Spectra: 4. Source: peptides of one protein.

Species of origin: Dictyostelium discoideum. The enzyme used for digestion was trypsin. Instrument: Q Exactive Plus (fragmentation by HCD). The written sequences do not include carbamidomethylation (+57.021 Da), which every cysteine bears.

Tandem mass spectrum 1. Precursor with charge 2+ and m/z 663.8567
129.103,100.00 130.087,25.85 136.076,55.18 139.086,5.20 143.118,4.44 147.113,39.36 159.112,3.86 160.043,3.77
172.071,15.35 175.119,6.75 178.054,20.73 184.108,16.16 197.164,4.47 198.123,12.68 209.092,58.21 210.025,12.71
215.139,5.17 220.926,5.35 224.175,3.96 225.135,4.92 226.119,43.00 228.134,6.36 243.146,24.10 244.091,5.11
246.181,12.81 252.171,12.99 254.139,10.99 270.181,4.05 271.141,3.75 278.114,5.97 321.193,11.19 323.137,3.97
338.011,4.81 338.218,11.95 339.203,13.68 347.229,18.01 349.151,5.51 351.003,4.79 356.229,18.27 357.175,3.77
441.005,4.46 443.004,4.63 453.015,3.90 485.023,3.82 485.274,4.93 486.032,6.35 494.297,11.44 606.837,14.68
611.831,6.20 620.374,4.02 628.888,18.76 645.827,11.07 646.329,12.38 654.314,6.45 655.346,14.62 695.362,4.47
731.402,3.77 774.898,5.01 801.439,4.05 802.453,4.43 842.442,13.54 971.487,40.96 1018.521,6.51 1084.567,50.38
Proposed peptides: {"NKLENYAFTVK": 0.99}
Annotated peaks: y1-H2O = 129.10; imm(Y) = 136.08; y9 = 1084.57; b2-NH3 = 226.12; y8 = 971.49; y1 = 147.11; y1-NH3 = 130.09; b2 = 243.15; b3 = 356.23; y3 = 347.23; y10^2 = 606.84; precursor-NH3^2 = 655.35; b3-NH3 = 339.20; y7 = 842.44; y2 = 246.18; b3-H2O = 338.22; y4 = 494.30; int. NY = 278.11; int. NYA = 349.15; int. EN = 244.09; b4 = 485.27; b2-H2O = 225.14; int. LEN = 357.18

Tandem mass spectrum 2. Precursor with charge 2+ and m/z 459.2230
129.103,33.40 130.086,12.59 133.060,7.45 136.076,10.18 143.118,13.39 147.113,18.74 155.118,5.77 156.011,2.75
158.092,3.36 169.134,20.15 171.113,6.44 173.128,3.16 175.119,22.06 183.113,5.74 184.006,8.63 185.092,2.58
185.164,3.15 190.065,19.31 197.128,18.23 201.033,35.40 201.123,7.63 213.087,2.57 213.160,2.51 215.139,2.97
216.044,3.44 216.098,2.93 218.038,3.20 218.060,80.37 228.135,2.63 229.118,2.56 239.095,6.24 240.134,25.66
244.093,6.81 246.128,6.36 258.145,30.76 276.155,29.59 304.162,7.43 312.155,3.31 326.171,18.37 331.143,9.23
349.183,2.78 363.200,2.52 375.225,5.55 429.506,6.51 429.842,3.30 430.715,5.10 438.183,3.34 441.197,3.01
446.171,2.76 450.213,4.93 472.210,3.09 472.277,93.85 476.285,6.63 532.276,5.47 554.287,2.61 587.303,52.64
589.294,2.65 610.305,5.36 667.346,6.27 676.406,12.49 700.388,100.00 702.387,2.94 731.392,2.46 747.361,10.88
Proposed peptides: {"GCLDPVEK": 0.99}
Annotated peaks: y6 = 700.39; y4 = 472.28; b2 = 218.06; y5 = 587.30; y1-H2O = 129.10; y2-H2O = 258.15; y2 = 276.16; int. PV-CO = 169.13; a2 = 190.07; y1 = 147.11; int. LDP = 326.17; int. PV = 197.13; y1-NH3 = 130.09; b3 = 331.14; int. LD-CO = 201.12; y3 = 375.23; y7^2 = 430.72; int. DPV = 312.16; int. DPVE = 441.20; b4 = 446.17; int. DP-CO = 185.09; int. DP = 213.09; int. LD = 229.12

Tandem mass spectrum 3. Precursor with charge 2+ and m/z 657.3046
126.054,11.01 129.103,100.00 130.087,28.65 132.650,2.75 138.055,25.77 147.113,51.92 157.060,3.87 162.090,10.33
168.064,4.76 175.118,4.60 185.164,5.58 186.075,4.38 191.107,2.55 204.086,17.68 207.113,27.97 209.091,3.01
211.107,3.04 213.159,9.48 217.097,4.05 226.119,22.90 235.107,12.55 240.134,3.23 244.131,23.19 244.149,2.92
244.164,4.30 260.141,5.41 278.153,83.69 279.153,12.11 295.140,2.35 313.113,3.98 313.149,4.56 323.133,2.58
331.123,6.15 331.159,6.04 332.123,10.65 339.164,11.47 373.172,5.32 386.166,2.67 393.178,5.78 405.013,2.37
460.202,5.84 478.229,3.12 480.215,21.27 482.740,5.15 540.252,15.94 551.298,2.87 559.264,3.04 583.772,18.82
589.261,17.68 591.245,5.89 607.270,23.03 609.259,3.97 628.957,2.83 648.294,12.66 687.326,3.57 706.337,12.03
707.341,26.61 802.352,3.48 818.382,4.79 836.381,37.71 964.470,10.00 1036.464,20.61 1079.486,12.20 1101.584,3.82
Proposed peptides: {"FSDKEVQSDMK": 0.99}
Annotated peaks: y1-H2O = 129.10; y2 = 278.15; y1 = 147.11; y7 = 836.38; y1-NH3 = 130.09; a2 = 207.11; y6 = 707.34; int. DK = 244.13; b5 = 607.27; y4 = 480.22; b9 = 1036.46; y10^2 = 583.77; b5-H2O = 589.26; y9^2 = 540.25; precursor-H2O^2 = 648.29; b2 = 235.11; y9 = 1079.49; b6 = 706.34; b3-H2O = 332.12; y8 = 964.47; int. QSD = 331.12; int. SDK = 331.16; y5-NH3 = 591.25; int. SDKE = 460.20; y3 = 393.18; y2-H2O = 260.14; int. DKE = 373.17; y8^2 = 482.74; y7-H2O = 818.38; int. SDK-H2O = 313.15; b2-H2O = 217.10; int. QSD-H2O = 313.11; b4 = 478.23; b5-H2O^2 = 295.14

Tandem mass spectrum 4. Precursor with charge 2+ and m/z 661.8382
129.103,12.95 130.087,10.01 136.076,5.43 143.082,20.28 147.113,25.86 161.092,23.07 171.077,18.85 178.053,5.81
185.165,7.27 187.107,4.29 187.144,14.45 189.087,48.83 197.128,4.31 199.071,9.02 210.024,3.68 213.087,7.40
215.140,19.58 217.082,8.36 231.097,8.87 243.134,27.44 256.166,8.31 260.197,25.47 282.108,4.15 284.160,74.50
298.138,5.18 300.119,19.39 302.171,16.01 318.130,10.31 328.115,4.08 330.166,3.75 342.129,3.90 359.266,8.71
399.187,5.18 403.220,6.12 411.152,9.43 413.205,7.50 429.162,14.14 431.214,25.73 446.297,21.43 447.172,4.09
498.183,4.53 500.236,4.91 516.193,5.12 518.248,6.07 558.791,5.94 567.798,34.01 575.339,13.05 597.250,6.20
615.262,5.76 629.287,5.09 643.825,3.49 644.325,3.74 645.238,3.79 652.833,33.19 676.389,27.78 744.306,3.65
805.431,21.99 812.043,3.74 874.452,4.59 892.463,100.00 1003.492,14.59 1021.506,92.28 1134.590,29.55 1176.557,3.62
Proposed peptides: {"STIESETESVLK": 0.99}
Annotated peaks: y8 = 892.46; y9 = 1021.51; b3-H2O = 284.16; b2 = 189.09; y10^2 = 567.80; precursor-H2O^2 = 652.83; y10 = 1134.59; y6 = 676.39; int. IE = 243.13; y1 = 147.11; b4 = 431.21; y2 = 260.20; a2 = 161.09; y7 = 805.43; y4 = 446.30; int. TI = 215.14; int. SET-H2O = 300.12; b2-H2O = 171.08; b3 = 302.17; y9-H2O = 1003.49; int. TI-CO = 187.14; y5 = 575.34; y1-H2O = 129.10; int. SET = 318.13; y1-NH3 = 130.09; int. ES-H2O = 199.07; int. ET = 231.10; y3 = 359.27; int. ES = 217.08; b4-H2O = 413.21; int. ET-H2O = 213.09; y7^2 = 403.22; b5 = 518.25; y10-H2O^2 = 558.79; b5-H2O = 500.24; y8-H2O = 874.45; int. TI-H2O = 197.13; int. SV = 187.11; int. ESET = 447.17; int. IES = 330.17; b11 = 1176.56

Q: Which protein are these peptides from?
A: Heat shock cognate 70 kDa protein 1 (hspB, P36415).

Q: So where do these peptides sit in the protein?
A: FSDKEVQSDMK (75-85), GCLDPVEK (310-317), NKLENYAFTVK (538-548), STIESETESVLK (566-577).

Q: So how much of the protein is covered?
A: The protein has 640 residues and they cover 42 of them (7%).